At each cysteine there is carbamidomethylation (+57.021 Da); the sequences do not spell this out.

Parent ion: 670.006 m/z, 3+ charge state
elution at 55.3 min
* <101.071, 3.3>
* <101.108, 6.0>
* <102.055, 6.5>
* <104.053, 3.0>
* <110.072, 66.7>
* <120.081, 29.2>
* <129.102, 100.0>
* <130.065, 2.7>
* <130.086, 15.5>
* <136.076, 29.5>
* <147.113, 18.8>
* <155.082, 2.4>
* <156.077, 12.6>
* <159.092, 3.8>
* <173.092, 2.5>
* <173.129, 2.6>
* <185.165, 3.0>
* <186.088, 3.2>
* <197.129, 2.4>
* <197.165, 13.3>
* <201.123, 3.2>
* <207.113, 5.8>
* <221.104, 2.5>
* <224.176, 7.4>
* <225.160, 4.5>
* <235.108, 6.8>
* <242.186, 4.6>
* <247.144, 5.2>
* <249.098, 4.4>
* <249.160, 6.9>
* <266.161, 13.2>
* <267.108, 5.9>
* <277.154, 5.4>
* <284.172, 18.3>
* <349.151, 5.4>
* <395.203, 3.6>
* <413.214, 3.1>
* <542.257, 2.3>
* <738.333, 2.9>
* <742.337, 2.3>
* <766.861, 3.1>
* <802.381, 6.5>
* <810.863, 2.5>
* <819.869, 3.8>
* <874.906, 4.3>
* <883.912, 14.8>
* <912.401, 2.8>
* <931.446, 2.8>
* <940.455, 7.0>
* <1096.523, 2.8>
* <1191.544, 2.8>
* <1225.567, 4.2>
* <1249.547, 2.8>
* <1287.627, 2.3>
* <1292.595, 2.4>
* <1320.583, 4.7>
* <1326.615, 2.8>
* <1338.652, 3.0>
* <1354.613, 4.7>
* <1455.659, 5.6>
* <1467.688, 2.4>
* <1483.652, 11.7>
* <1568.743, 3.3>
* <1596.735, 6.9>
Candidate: KLYANMFERLAEEEHK (0.99)
Modified residues: none
Calculated monoisotopic mass: 2006.9884 Da
Share of listed intensity explained: 76%
Taxon: Mus musculus
Fragment annotation:
* <101.071, 3.3> "?"
* <101.108, 6.0> "a1"
* <102.055, 6.5> "imm(E)"
* <104.053, 3.0> "imm(M)"
* <110.072, 66.7> "imm(H)"
* <120.081, 29.2> "imm(F)"
* <129.102, 100.0> "y1-H2O"
* <130.065, 2.7> "?"
* <130.086, 15.5> "y1-NH3"
* <136.076, 29.5> "imm(Y)"
* <147.113, 18.8> "y1"
* <155.082, 2.4> "?"
* <156.077, 12.6> "?"
* <159.092, 3.8> "?"
* <173.092, 2.5> "?"
* <173.129, 2.6> "?"
* <185.165, 3.0> "?"
* <186.088, 3.2> "internal AN"
* <197.129, 2.4> "?"
* <197.165, 13.3> "?"
* <201.123, 3.2> "?"
* <207.113, 5.8> "y3^2+"
* <221.104, 2.5> "?"
* <224.176, 7.4> "b2-H2O"
* <225.160, 4.5> "b2-NH3"
* <235.108, 6.8> "internal YA"
* <242.186, 4.6> "b2"
* <247.144, 5.2> "?"
* <249.098, 4.4> "internal EH-H2O"
* <249.160, 6.9> "internal LY-CO"
* <266.161, 13.2> "y2-H2O"
* <267.108, 5.9> "internal EH"
* <277.154, 5.4> "internal LY"
* <284.172, 18.3> "y2"
* <349.151, 5.4> "internal YAN"
* <395.203, 3.6> "y3-H2O"
* <413.214, 3.1> "y3"
* <542.257, 2.3> "y4"
* <738.333, 2.9> "?"
* <742.337, 2.3> "y6"
* <766.861, 3.1> "y12^2+"
* <802.381, 6.5> "y13^2+"
* <810.863, 2.5> "?"
* <819.869, 3.8> "?"
* <874.906, 4.3> "y14-H2O^2+"
* <883.912, 14.8> "y14^2+"
* <912.401, 2.8> "?"
* <931.446, 2.8> "b15^2+"
* <940.455, 7.0> "y15^2+"
* <1096.523, 2.8> "?"
* <1191.544, 2.8> "?"
* <1225.567, 4.2> "?"
* <1249.547, 2.8> "?"
* <1287.627, 2.3> "y10"
* <1292.595, 2.4> "?"
* <1320.583, 4.7> "?"
* <1326.615, 2.8> "?"
* <1338.652, 3.0> "?"
* <1354.613, 4.7> "?"
* <1455.659, 5.6> "?"
* <1467.688, 2.4> "?"
* <1483.652, 11.7> "?"
* <1568.743, 3.3> "?"
* <1596.735, 6.9> "?"

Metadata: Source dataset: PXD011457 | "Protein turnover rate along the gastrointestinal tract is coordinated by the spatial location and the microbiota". In terms of species, the sample is from Mus musculus. Recorded for this sample: fraction: SAX fraction pH 3. enzyme=trypsin. The data were collected using HCD fragmentation.